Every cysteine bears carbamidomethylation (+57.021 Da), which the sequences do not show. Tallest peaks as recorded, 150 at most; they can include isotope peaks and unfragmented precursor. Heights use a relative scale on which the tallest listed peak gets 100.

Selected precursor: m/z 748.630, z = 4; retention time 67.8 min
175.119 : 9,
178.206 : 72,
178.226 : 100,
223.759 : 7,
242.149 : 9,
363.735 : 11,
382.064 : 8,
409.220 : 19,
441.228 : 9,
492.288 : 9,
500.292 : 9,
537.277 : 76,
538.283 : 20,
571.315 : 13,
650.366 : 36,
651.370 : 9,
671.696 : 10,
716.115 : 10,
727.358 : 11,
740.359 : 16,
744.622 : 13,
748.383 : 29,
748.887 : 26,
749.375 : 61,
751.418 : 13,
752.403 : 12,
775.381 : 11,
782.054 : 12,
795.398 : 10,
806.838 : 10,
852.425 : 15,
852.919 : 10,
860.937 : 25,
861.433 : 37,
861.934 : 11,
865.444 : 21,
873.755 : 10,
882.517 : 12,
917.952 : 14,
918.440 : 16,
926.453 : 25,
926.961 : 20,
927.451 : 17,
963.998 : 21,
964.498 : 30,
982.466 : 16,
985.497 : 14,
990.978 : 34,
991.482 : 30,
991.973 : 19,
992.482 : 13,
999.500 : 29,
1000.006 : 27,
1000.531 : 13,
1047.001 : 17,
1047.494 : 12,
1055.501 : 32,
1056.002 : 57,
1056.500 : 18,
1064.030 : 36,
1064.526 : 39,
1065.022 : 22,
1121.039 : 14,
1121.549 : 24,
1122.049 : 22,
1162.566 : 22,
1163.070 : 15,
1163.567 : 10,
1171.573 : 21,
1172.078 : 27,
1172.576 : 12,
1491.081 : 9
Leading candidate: LREK(+114.04)LQEEMLQREEAENTLQSFR (confidence 0.99)
Modifications: a diglycine remnant of ubiquitin on K4
Chemical formula: C125H207N39O44S
Matched intensity: 64%
Backbone bonds with an ion: 13 of 22
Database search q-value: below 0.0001
Source protein: Vimentin (VIM, P08670)
Position in protein: 185-207
Organism: Homo sapiens
Order not fixed by the main ion series: L1-Q6, L10-Q11, R12-E14, S21-F22
Assignments:
537.277  y4+
1056.002  y17++ isotope
1064.526  b16++ isotope
861.433  y14++ isotope
650.366  y5+
1064.030  b16++
990.978  y16++
1055.501  y17++
964.498  b14++ isotope
991.482  y16++ isotope
999.500  b15++
1172.078  b18++ isotope
1000.006  b15++ isotope
926.453  y15++
860.937  y14++
1121.549  b17++ isotope
1122.049  b17++ 2nd isotope
1162.566  b18-H2O++
1065.022  b16++ 2nd isotope
865.444  y7+
1171.573  b18++
963.998  b14++
538.283  y4+ isotope
926.961  y15++ isotope
409.220  y3+
1056.500  y17++ 2nd isotope
1047.001  y17-NH3++
982.466  y16-NH3++
740.359  y12++
852.425  y14-NH3++
1163.070  b18-H2O++ isotope
917.952  y15-NH3++
1121.039  b17++
751.418  y6+
1047.494  y17-NH3++ isotope
1172.576  b18++ 2nd isotope
882.517  b6+
861.934  y14++ 2nd isotope
1163.567  b18-H2O++ 2nd isotope
852.919  y14-NH3++ isotope
795.398  y13-H2O++
242.149  int(LQ)
175.119  y1+
651.370  y5+ isotope

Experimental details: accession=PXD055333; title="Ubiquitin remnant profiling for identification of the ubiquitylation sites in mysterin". Sampled organism(s): Homo sapiens. Experimental condition: strain: HEK293T; material: cells; genotype: mysterin RZ finger mutant (H4509A) overexpression; extract: K-ε-GG ubiquitin remnant peptide enrichment. The enzyme used for digestion was trypsin. Fragmentation: HCD; instrument: Orbitrap Fusion Lumos.